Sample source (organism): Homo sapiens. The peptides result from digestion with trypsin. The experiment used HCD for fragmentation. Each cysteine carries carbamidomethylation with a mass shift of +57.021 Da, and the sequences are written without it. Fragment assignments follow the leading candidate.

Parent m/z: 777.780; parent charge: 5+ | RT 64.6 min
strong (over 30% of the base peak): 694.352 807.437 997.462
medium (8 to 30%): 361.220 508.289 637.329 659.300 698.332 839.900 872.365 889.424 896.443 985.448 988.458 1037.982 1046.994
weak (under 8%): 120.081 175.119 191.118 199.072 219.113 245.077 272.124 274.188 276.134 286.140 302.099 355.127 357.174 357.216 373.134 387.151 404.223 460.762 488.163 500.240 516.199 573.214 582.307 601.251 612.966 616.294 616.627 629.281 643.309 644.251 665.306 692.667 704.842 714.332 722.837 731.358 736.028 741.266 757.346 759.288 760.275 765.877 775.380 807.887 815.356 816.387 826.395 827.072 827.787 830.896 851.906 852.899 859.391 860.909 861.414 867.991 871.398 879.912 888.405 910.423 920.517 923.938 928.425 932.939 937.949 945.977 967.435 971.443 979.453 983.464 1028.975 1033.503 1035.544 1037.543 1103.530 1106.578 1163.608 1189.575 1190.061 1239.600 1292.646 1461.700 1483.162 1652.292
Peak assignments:
175.119 → y1
274.188 → y2
361.220 → y3
508.289 → y4
637.329 → y5
694.352 → y6
807.437 → y7
404.223 → y7(2+)
920.517 → y8
460.762 → y8(2+)
1035.544 → y9
1106.578 → y10
1163.608 → y11
582.307 → y11(2+)
1292.646 → y12
839.900 → y16(2+)
896.443 → y17(2+)
945.977 → y18(2+)
219.113 → b2
276.134 → b3
1461.700 → b13
731.358 → b13(2+)
860.909 → b16(2+)
889.424 → b17(2+)
932.939 → b18(2+)
997.462 → b19(2+)
1046.994 → b20(2+)
1103.530 → b21(2+)
830.896 → y16-H2O(2+)
722.837 → b13-NH3(2+)
816.387 → b15-H2O(2+)
851.906 → b16-H2O(2+)
923.938 → b18-H2O(2+)
988.458 → b19-H2O(2+)
1037.982 → b20-H2O(2+)
191.118 → a2
245.077 → int DE
272.124 → int GDV
286.140 → int IGD
302.099 → int DEG
357.174 → int GADL
373.134 → int DEGA
387.151 → int GDVD
120.081 → immonium F
861.414 → b16(2+) 13C
Peptide matches:
1. AFGINTDSLYHELSTAGSEVIGDVDEGADLLGEFSVR selected as M+1	0.90
PTMs: none | Bond coverage: 21 of 36 | Protein: C-Jun-amino-terminal kinase-interacting protein 3 (MAPK8IP3, Q9UPT6) | Position in protein: 374-410 | Protein's organism: Homo sapiens | Observed mass: 3883.864 Da (M+1 peak)